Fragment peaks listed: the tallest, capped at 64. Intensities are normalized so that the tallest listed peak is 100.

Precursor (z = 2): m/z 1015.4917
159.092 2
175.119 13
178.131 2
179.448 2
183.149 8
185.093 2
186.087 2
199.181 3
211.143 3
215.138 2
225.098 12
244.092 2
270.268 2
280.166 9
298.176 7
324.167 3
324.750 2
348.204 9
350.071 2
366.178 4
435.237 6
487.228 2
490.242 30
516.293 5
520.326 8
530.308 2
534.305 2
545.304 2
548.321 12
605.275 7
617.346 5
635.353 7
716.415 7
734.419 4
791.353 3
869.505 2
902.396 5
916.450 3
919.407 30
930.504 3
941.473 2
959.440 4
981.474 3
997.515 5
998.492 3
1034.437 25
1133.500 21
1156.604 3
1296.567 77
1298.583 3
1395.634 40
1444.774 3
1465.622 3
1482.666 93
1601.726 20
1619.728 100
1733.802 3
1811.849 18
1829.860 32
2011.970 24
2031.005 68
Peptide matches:
1. LSPIHSVYVDQWDWER	99%
Formula: C94H132N24O27; Theoretical neutral mass: 2028.9694 Da; Backbone bonds with an ion: 13 of 15; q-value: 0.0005; Protein: Aspartate--ammonia ligase (asnA, A0AB37VLY0); Residues: 106-121; Protein's organism: Enterobacter cloacae; Precursor neutral mass: 2028.969 Da; Residues whose order the peaks leave open: L1-S2, W14-E15
Assigned peaks: {"159.092": "imm(W)", "175.119": "y1", "183.149": "int(PI-CO)", "185.093": "int(SP)", "211.143": "int(PI)", "225.098": "int(HS)", "244.092": "int(DQ)", "280.166": "b3-H2O", "298.176": "b3", "324.167": "int(HSV)", "348.204": "int(PIH)", "435.237": "int(SPIH)", "487.228": "int(HSVY)", "490.242": "y3", "520.326": "a5", "530.308": "b5-H2O", "534.305": "int(PIHSV)", "548.321": "b5", "605.275": "y4", "617.346": "b6-H2O", "635.353": "b6", "716.415": "b7-H2O", "734.419": "b7", "791.353": "y5", "919.407": "y6", "1034.437": "y7", "1133.500": "y8", "1296.567": "y9", "1395.634": "y10", "1482.666": "y11", "1601.726": "y12-H2O", "1619.728": "y12", "1811.849": "y14-H2O", "1829.860": "y14"}

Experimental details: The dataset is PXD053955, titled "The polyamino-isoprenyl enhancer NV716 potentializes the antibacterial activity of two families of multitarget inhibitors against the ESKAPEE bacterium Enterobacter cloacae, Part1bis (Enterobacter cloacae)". Origin (species): Enterobacter cloacae. Conditions of this sample: strain: ATCC 23355; material: cell lysate; extract: streptavidin enrichment of click-labelled proteins. Peptides were generated by digestion with trypsin. Instrument used: Q Exactive Plus. Fragment m/z values are singly charged equivalents where a charge could be assigned, and as recorded otherwise.